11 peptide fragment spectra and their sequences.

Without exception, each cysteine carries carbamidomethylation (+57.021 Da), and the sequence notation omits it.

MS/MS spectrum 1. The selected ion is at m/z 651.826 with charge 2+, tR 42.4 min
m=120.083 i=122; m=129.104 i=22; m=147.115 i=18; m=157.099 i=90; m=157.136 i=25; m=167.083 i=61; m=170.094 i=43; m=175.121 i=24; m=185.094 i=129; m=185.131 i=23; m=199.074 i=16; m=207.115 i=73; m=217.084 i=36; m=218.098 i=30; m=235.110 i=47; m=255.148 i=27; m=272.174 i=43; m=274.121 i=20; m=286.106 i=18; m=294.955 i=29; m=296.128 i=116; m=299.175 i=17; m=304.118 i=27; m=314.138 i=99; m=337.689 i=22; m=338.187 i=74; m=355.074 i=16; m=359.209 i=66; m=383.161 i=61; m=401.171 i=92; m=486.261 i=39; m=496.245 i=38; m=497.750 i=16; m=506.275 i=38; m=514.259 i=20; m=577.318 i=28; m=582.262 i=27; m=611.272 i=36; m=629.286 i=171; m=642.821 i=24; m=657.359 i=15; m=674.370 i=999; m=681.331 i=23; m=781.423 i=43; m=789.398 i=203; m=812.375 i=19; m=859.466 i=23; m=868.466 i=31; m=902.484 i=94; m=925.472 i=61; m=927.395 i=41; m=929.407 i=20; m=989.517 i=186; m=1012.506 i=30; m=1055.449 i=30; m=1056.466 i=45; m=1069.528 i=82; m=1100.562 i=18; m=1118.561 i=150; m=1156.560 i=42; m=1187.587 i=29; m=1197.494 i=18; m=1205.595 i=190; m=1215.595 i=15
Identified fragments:
| m/z | ion |
|---|---|
| 175.121 | y1 |
| 272.174 | y2 |
| 359.209 | y3 |
| 506.275 | y4 |
| 577.318 | y5 |
| 674.370 | y6 |
| 337.689 | y6++ |
| 789.398 | y7 |
| 902.484 | y8 |
| 989.517 | y9 |
| 1118.561 | y10 |
| 1205.595 | y11 |
| 185.094 | b2 |
| 314.138 | b3 |
| 401.171 | b4 |
| 514.259 | b5 |
| 629.286 | b6 |
| 255.148 | y2-NH3 |
| 486.261 | y9-H2O++ |
| 1187.587 | y11-H2O |
| 167.083 | b2-H2O |
| 296.128 | b3-H2O |
| 383.161 | b4-H2O |
| 496.245 | b5-H2O |
| 611.272 | b6-H2O |
| 157.099 | a2 |
| 642.821 | precursor-H2O++ |
| 199.074 | internal SE-H2O |
| 207.115 | internal FS-CO |
| 217.084 | internal SE |
| 235.110 | internal FS |
| 286.106 | internal SES-H2O |
| 304.118 | internal SES |
| 120.083 | Imm-F |
Best match: PSESLDPAFSPR - 0.99
Modifications: none; Chemical formula: C57H87N15O20; Order not shown by the fragments: none

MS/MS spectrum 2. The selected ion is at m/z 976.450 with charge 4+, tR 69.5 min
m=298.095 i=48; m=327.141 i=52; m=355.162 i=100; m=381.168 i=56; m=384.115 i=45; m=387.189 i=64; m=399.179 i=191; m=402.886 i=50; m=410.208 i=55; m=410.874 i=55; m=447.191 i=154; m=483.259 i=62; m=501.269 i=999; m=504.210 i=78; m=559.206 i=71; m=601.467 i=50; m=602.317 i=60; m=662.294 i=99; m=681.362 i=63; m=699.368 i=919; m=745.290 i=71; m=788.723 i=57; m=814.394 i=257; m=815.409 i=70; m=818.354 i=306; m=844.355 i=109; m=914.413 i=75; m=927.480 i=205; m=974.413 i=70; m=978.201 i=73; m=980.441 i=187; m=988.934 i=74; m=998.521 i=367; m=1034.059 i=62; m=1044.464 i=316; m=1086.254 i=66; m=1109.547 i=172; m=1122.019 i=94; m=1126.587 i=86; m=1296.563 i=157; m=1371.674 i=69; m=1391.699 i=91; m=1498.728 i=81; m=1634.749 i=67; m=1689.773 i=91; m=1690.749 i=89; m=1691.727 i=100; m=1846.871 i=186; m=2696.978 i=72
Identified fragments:
| m/z | ion |
|---|---|
| 501.269 | y4 |
| 602.317 | y5 |
| 699.368 | y6 |
| 814.394 | y7 |
| 927.480 | y8 |
| 998.521 | y9 |
| 1126.587 | y10 |
| 1498.728 | y13 |
| 399.179 | b3 |
| 559.206 | b4 |
| 745.290 | b5 |
| 844.355 | b6 |
| 980.441 | b15++ |
| 1044.464 | b16++ |
| 387.189 | y3-NH3 |
| 483.259 | y4-H2O |
| 681.362 | y6-H2O |
| 1109.547 | y10-NH3 |
| 381.168 | b3-H2O |
| 298.095 | internal HC |
| 355.162 | internal PQE |
| 447.191 | internal PGYE |
| 504.210 | internal PGYEG |
Best match: NFHCWVESWMTRPDLQPGYEGWQALDPTPQEK - 0.90
Modifications: only the fixed ones; Chemical formula: C176H248N46O52S2; Order not shown by the fragments: N1-H3, E7-L15, P17-Y19, E20-W22, P29-K32

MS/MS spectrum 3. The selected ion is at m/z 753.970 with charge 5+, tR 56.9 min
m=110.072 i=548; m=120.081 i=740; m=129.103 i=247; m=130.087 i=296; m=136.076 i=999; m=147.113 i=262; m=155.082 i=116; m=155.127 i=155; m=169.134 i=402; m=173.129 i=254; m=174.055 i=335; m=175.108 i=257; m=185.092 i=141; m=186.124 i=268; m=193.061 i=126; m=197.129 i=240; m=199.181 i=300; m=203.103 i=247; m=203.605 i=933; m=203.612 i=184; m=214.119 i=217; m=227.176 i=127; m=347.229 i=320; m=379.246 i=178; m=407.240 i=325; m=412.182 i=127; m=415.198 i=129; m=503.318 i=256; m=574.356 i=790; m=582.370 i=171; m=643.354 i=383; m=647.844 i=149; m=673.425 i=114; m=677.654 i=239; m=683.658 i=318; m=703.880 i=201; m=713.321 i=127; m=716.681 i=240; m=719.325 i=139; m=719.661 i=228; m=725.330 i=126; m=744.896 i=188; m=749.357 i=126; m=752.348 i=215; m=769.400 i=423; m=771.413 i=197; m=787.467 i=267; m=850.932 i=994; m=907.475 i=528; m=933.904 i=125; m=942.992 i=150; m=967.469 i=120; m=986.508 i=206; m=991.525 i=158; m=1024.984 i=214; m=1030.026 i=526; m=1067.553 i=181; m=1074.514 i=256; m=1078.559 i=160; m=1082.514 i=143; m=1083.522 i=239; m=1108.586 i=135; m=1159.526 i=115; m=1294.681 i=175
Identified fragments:
| m/z | ion |
|---|---|
| 643.354 | y6 |
| 771.413 | y7 |
| 1108.586 | y10 |
| 703.880 | y13++ |
| 769.400 | y14++ |
| 850.932 | y15++ |
| 907.475 | y16++ |
| 942.992 | y17++ |
| 986.508 | y18++ |
| 1030.026 | y19++ |
| 110.072 | Imm-H |
| 136.076 | Imm-Y |
Best match: YQPQSSSSVPCQRTTSSAIYMNLASHIQPGTVNR - 0.90
Modifications: only the fixed ones; Chemical formula: C158H253N49O54S2; Order not shown by the fragments: Y1-T15, N22-A24, S25-I27, P29-R34

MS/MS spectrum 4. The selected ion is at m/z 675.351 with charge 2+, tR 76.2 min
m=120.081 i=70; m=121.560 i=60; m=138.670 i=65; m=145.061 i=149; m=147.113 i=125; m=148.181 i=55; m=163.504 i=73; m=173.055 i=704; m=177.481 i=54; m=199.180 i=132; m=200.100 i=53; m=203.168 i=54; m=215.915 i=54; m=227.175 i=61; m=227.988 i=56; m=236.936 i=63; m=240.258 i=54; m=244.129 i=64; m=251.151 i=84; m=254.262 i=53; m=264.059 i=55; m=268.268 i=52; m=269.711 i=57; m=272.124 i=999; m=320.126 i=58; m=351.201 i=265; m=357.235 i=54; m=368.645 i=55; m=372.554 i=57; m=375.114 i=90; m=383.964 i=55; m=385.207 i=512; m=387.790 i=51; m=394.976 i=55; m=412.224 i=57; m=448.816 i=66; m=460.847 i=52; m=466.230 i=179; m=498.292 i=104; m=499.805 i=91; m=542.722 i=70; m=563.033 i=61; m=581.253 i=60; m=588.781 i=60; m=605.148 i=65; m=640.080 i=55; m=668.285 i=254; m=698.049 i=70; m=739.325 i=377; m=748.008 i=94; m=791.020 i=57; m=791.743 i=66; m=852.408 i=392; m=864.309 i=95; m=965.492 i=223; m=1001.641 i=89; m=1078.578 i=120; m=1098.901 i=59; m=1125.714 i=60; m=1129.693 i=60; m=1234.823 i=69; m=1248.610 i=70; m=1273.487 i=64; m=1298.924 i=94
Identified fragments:
| m/z | ion |
|---|---|
| 147.113 | y1 |
| 351.201 | y3 |
| 466.230 | y4 |
| 581.253 | y5 |
| 668.285 | y6 |
| 739.325 | y7 |
| 852.408 | y8 |
| 965.492 | y9 |
| 1078.578 | y10 |
| 173.055 | b1 |
| 272.124 | b2 |
| 385.207 | b3 |
| 498.292 | b4 |
| 145.061 | a1 |
| 244.129 | a2 |
| 199.180 | internal LI-CO |
| 227.175 | internal LI |
| 320.126 | internal DGF |
| 375.114 | internal SDDG |
| 120.081 | Imm-F |
Best match: (+43.01)-EVLIIASDDGFK - 0.99
Modifications: carbamylation on the N-terminus; Chemical formula: C60H96N14O21; Order not shown by the fragments: G10-F11

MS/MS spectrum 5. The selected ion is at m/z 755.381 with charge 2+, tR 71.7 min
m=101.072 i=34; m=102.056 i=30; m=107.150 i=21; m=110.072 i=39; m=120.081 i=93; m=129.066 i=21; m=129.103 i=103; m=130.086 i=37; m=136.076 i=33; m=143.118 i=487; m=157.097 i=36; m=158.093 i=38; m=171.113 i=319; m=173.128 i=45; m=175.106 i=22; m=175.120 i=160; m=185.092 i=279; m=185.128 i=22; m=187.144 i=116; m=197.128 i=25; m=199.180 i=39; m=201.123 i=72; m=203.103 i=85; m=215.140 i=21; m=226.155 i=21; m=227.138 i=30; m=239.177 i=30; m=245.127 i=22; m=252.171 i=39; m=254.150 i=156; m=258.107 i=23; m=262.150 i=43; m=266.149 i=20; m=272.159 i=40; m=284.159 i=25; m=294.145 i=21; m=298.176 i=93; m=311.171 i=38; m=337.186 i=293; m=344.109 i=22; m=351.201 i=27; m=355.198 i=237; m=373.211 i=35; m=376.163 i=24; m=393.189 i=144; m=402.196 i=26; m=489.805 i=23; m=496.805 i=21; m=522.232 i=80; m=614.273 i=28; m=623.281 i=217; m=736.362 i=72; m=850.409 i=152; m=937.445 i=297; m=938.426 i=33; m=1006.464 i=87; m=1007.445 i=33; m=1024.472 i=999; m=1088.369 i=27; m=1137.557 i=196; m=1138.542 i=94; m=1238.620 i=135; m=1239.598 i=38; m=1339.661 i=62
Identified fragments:
| m/z | ion |
|---|---|
| 175.120 | y1 |
| 262.150 | y2 |
| 393.189 | y3 |
| 522.232 | y4 |
| 623.281 | y5 |
| 736.362 | y6 |
| 850.409 | y7 |
| 937.445 | y8 |
| 1024.472 | y9 |
| 1137.557 | y10 |
| 1238.620 | y11 |
| 1339.661 | y12 |
| 171.113 | b2 |
| 272.159 | b3 |
| 373.211 | b4 |
| 158.093 | y1-NH3 |
| 245.127 | y2-NH3 |
| 376.163 | y3-NH3 |
| 1006.464 | y9-H2O |
| 1007.445 | y9-NH3 |
| 254.150 | b3-H2O |
| 355.198 | b4-H2O |
| 143.118 | a2 |
| 173.128 | internal VT-CO |
| 175.106 | internal TT-CO |
| 185.092 | internal TT-H2O |
| 187.144 | internal TI-CO |
| 197.128 | internal TI-H2O |
| 201.123 | internal VT |
| 203.103 | internal TT |
| 215.140 | internal TI |
| 402.196 | internal ISSN |
| 102.056 | Imm-E |
Best match: AVTTISSNLTEMSR - 0.99
Modifications: none; Chemical formula: C61H108N18O24S; Order not shown by the fragments: A1-V2

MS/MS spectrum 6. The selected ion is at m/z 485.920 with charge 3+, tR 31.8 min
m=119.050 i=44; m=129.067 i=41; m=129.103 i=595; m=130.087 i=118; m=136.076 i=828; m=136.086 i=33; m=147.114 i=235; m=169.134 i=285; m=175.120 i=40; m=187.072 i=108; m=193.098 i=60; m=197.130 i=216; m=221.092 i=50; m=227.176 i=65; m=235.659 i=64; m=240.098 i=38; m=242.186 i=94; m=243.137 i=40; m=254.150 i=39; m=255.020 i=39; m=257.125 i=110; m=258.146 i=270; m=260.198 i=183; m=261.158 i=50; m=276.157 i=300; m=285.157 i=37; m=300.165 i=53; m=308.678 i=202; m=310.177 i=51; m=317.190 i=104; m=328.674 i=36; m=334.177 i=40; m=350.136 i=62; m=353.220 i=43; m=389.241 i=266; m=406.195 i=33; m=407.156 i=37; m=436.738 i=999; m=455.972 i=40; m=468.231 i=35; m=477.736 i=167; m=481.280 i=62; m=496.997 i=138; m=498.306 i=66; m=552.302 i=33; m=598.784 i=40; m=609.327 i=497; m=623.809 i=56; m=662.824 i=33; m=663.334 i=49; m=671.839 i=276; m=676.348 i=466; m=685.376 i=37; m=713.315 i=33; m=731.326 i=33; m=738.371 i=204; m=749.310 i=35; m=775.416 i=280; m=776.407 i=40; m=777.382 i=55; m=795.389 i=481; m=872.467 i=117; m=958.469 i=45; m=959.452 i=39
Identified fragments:
| m/z | ion |
|---|---|
| 147.114 | y1 |
| 276.157 | y2 |
| 389.241 | y3 |
| 552.302 | y4 |
| 609.327 | y5 |
| 738.371 | y6 |
| 795.389 | y7 |
| 671.839 | y11++ |
| 242.186 | b2 |
| 498.306 | b4 |
| 129.103 | y1-H2O |
| 130.087 | y1-NH3 |
| 258.146 | y2-H2O |
| 777.382 | y7-H2O |
| 598.784 | y10-H2O++ |
| 353.220 | b3-NH3 |
| 481.280 | b4-NH3 |
| 187.072 | internal GE |
| 193.098 | internal YG-CO |
| 221.092 | internal YG |
| 243.137 | internal IE |
| 257.125 | internal QQ |
| 334.177 | internal GYI |
| 350.136 | internal YGE |
| 407.156 | internal YGEG |
| 136.076 | Imm-Y |
Best match: IKQQYGEGYIEK - 0.90
Modifications: none; Chemical formula: C66H102N16O21; Order not shown by the fragments: none

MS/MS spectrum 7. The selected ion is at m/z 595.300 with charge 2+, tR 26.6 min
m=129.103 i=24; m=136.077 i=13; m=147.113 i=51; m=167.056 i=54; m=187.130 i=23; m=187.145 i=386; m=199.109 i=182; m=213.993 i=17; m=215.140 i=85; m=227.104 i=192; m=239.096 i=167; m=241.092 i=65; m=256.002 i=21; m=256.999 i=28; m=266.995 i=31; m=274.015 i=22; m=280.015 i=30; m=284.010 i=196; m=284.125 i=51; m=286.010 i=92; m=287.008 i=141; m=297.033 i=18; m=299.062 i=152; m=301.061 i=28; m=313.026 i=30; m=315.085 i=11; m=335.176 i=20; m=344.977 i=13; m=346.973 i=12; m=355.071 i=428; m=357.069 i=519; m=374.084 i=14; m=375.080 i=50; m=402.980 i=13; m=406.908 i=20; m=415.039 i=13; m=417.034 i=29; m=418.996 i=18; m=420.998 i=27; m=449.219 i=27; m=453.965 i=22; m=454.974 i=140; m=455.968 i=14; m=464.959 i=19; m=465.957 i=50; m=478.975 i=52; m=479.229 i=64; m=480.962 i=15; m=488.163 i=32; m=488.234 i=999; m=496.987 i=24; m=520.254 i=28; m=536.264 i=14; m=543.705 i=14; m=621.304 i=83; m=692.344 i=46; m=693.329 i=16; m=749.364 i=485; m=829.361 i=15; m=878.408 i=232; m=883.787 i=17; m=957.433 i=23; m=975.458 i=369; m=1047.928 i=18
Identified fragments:
| m/z | ion |
|---|---|
| 147.113 | y1 |
| 335.176 | y3 |
| 449.219 | y4 |
| 520.254 | y5 |
| 621.304 | y6 |
| 692.344 | y7 |
| 749.364 | y8 |
| 878.408 | y9 |
| 975.458 | y10 |
| 488.234 | y10++ |
| 215.140 | b2 |
| 129.103 | y1-H2O |
| 479.229 | y10-H2O++ |
| 536.264 | y11-NH3++ |
| 187.145 | a2 |
| 199.109 | internal PE-CO |
| 227.104 | internal PE |
| 284.125 | internal PEG |
Best match: TLPEGATANGMK - 0.99
Modifications: none; Chemical formula: C49H84N14O18S; Order not shown by the fragments: T1-L2, G10-M11

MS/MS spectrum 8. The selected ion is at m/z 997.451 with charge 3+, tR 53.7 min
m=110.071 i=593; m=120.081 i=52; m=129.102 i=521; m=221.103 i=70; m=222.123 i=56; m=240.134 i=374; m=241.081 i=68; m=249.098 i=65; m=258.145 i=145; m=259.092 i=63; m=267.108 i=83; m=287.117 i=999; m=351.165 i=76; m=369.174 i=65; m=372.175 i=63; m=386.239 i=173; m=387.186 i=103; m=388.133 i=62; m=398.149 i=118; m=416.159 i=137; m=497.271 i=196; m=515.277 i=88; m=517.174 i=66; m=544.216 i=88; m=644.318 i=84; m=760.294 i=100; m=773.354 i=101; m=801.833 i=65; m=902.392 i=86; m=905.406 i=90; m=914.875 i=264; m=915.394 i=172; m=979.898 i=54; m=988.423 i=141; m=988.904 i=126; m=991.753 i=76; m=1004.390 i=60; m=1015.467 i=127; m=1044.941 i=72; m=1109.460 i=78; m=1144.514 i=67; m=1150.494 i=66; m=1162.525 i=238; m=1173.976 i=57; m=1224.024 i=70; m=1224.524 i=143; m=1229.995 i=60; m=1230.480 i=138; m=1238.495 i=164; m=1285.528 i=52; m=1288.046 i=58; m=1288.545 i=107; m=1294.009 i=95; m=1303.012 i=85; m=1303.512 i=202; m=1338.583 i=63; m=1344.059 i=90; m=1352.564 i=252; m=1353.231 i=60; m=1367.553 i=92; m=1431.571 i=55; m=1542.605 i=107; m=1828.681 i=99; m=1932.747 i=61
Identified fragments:
| m/z | ion |
|---|---|
| 287.117 | y2 |
| 416.159 | y3 |
| 544.216 | y4 |
| 760.294 | y6 |
| 801.833 | y13++ |
| 988.423 | y16++ |
| 258.145 | b2 |
| 386.239 | b3 |
| 515.277 | b4 |
| 644.318 | b5 |
| 773.354 | b6 |
| 387.186 | b6++ |
| 398.149 | y3-H2O |
| 979.898 | y16-NH3++ |
| 240.134 | b2-H2O |
| 497.271 | b4-H2O |
| 241.081 | internal EE-H2O |
| 249.098 | internal EH-H2O |
| 259.092 | internal EE |
| 267.108 | internal EH |
| 372.175 | internal EEL |
| 388.133 | internal EEE |
| 517.174 | internal EEEE |
| 110.071 | Imm-H |
| 120.081 | Imm-F |
Best match: KEKEEEELFPESERPEMLSEQEHM - 0.90
Modifications: none; Chemical formula: C126H196N32O48S2; Order not shown by the fragments: K1-E2, E7-L8, F9-E11, S12-L18, S19-E20, H23-M24

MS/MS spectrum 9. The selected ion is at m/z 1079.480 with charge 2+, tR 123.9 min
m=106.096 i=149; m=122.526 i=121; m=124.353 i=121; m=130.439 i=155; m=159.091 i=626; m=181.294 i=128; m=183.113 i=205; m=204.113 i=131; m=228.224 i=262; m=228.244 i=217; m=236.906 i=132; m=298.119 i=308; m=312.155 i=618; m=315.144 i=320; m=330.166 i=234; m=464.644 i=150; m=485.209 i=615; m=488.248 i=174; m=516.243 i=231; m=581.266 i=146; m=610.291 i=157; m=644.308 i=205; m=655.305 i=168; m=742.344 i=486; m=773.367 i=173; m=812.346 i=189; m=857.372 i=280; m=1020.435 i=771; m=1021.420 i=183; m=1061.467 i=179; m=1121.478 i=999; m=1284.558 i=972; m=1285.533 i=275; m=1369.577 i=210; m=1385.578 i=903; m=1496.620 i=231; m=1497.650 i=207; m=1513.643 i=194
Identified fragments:
| m/z | ion |
|---|---|
| 485.209 | y5 |
| 655.305 | y7 |
| 742.344 | y8 |
| 857.372 | y9 |
| 1020.435 | y10 |
| 1121.478 | y11 |
| 1284.558 | y12 |
| 1385.578 | y13 |
| 1513.643 | y14 |
| 330.166 | b3 |
| 516.243 | b4 |
| 644.308 | b5 |
| 581.266 | y6-NH3 |
| 1496.620 | y14-NH3 |
| 812.346 | y15-H2O++ |
| 183.113 | b2-H2O |
| 312.155 | b3-H2O |
| 488.248 | a4 |
| 315.144 | internal WQ |
| 159.091 | Imm-W |
Best match: VTEWQQTYTYDSGIHSGAN isolated at M+1 - 0.90
Modifications: none; Chemical formula: C94H133N25O34; Order not shown by the fragments: V1-E3, G13-I14, H15-N19

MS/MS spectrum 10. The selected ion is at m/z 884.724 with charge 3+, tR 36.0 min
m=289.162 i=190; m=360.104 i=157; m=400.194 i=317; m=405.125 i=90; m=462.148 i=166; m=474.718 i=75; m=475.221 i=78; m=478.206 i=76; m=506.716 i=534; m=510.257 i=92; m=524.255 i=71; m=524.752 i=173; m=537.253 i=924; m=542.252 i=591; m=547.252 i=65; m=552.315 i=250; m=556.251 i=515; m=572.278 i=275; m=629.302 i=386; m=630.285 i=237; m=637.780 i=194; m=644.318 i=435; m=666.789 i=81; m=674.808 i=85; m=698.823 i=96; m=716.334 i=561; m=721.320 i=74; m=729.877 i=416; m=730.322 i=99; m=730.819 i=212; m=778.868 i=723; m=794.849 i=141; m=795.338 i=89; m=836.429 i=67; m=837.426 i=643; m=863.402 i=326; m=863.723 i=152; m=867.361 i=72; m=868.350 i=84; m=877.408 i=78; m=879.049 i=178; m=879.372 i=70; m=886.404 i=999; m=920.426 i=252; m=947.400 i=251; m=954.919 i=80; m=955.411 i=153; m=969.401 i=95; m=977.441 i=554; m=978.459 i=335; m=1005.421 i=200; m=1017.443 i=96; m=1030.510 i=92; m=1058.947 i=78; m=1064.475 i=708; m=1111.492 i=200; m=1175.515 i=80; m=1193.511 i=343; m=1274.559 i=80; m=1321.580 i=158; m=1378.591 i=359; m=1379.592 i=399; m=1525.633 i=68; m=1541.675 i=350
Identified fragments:
| m/z | ion |
|---|---|
| 289.162 | y2 |
| 475.221 | y4 |
| 572.278 | y5 |
| 629.302 | y6 |
| 716.334 | y7 |
| 863.402 | y8 |
| 920.426 | y9 |
| 977.441 | y10 |
| 1064.475 | y11 |
| 1193.511 | y12 |
| 1321.580 | y13 |
| 1378.591 | y14 |
| 1541.675 | y15 |
| 400.194 | b3 |
| 537.253 | b4 |
| 955.411 | b8 |
| 478.206 | b8++ |
| 506.716 | b9++ |
| 1111.492 | b10 |
| 556.251 | b10++ |
| 1274.559 | b11 |
| 637.780 | b11++ |
| 730.322 | b13++ |
| 794.849 | b14++ |
| 1175.515 | y12-H2O |
| 547.252 | b10-H2O++ |
| 721.320 | b13-H2O++ |
| 879.049 | precursor-NH3+++ |
| 1379.592 | y14 13C |
Best match: RQDHPSSM(+15.99)GVYGQESGGFSGPGENR - 0.99
Modifications: oxidation on M8; Chemical formula: C108H162N36O41S; Order not shown by the fragments: R1-D3, P5-M8, G22-E23, N24-R25

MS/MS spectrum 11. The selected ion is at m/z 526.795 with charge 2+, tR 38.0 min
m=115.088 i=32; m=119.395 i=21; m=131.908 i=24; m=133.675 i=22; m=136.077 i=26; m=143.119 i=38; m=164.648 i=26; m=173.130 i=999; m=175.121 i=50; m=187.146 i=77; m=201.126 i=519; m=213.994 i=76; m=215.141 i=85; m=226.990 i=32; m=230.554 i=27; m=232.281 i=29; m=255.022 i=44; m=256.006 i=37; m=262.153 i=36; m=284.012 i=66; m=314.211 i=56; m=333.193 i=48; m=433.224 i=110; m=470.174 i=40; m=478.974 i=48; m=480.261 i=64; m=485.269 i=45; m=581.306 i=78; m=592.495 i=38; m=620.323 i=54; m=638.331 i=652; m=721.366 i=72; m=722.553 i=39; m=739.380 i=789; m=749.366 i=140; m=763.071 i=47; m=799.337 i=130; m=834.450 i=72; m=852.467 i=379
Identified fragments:
| m/z | ion |
|---|---|
| 175.121 | y1 |
| 262.153 | y2 |
| 333.193 | y3 |
| 480.261 | y4 |
| 581.306 | y5 |
| 638.331 | y6 |
| 739.380 | y7 |
| 852.467 | y8 |
| 201.126 | b2 |
| 314.211 | b3 |
| 620.323 | y6-H2O |
| 721.366 | y7-H2O |
| 834.450 | y8-H2O |
| 173.130 | a2 |
| 187.146 | internal LT-CO |
| 215.141 | internal LT |
Best match: SLLTGTFASR - 0.99
Modifications: none; Chemical formula: C46H77N13O15; Order not shown by the fragments: S1-L2

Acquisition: The biological material was derived from Homo sapiens. The data were collected using HCD fragmentation.